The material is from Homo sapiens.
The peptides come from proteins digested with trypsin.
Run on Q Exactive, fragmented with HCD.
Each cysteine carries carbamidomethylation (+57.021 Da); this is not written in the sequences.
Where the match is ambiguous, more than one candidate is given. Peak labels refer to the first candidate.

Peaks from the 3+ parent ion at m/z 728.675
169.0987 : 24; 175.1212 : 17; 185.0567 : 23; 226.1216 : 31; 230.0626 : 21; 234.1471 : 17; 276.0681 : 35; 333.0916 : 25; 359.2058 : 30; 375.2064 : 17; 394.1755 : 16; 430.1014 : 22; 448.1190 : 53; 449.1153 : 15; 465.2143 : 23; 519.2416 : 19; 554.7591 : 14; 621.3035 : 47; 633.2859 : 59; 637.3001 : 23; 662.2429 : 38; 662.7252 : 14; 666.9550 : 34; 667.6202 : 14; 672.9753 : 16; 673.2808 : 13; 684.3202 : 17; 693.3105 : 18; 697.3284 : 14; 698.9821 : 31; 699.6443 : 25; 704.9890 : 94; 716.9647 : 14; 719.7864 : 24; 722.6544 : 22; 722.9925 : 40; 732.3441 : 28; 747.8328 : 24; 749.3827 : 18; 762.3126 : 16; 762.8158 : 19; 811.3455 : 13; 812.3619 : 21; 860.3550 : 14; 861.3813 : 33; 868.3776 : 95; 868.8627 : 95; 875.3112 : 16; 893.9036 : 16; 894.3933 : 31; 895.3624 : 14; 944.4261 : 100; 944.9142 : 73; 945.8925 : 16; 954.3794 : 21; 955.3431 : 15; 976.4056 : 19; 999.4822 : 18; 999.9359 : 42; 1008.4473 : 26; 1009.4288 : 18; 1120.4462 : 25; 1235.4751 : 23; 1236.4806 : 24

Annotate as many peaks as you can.
234.1471 (y2 +SK), 394.1755 (y3 +C), 465.2143 (y4 +A), 621.3035 (y6 +GV), 749.3827 (y7 +K), 375.2064 (y7^2), 554.7591 (y10^2 +DED), 747.8328 (y13^2 +KEE), 812.3619 (y14^2 +E), 893.9036 (y15^2 +Y), 944.4261 (y16^2 +T), 1008.4473 (y17^2 +Q), 704.9890 (y18^3 +P), 169.0987 (b2 +AP), 999.9359 (y17-NH3^2), 673.2808 (b6-NH3), 722.6544 (p-H2O^3), 722.9925 (p-NH3^3)

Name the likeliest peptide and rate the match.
{"APQTYEKEEDEDKGVACSK": "99%"}